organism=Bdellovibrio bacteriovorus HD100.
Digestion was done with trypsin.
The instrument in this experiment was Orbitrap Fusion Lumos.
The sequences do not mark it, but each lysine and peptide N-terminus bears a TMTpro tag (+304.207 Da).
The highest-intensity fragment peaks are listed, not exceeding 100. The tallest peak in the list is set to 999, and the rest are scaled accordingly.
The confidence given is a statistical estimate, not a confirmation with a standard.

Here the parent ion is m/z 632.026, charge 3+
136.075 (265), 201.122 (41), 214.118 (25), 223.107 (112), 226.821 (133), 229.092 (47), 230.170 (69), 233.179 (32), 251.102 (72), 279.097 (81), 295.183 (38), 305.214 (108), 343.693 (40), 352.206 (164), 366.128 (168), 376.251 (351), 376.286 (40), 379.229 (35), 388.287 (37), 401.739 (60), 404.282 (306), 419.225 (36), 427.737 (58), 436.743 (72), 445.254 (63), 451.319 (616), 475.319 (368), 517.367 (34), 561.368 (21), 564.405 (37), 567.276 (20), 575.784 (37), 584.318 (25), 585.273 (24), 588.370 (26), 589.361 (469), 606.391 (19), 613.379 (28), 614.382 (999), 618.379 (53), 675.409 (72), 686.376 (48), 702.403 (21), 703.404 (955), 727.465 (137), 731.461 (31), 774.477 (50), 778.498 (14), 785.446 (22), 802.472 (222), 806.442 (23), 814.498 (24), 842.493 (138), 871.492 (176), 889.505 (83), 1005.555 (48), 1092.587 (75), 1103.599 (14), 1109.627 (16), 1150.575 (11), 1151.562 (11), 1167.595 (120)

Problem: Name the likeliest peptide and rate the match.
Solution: AVNNVSYDIYK
Conf.: high

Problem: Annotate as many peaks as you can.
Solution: 136.075 is imm. Y; 214.118 is internal-VN; 223.107 is internal-SY-CO; 229.092 is internal-NN; 251.102 is internal-SY; 279.097 is internal-YD; 305.214 is cleaved tag; 366.128 is internal-SYD; 376.251 is b1; 451.319 is y1; 475.319 is b2; 561.368 is a3; 589.361 is b3; 614.382 is y2; 675.409 is a4; 686.376 is b4-NH3; 703.404 is b4; 727.465 is y3; 774.477 is a5; 785.446 is b5-NH3; 802.472 is b5; 842.493 is y4; 871.492 is b6-H2O; 889.505 is b6; 1005.555 is y5; 1092.587 is y6; 1150.575 is b8-NH3; 1167.595 is b8

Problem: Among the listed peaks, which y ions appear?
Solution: y1, y2, y3, y4, y5 and y6.

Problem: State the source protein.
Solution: Putative oligopeptide transport system ATP-binding protein (appD, Q6ML33), residues 25 to 35.

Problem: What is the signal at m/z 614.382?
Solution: m/z 614.382 corresponds to y2, i.e. the last 2 residues (YK), charge 1+.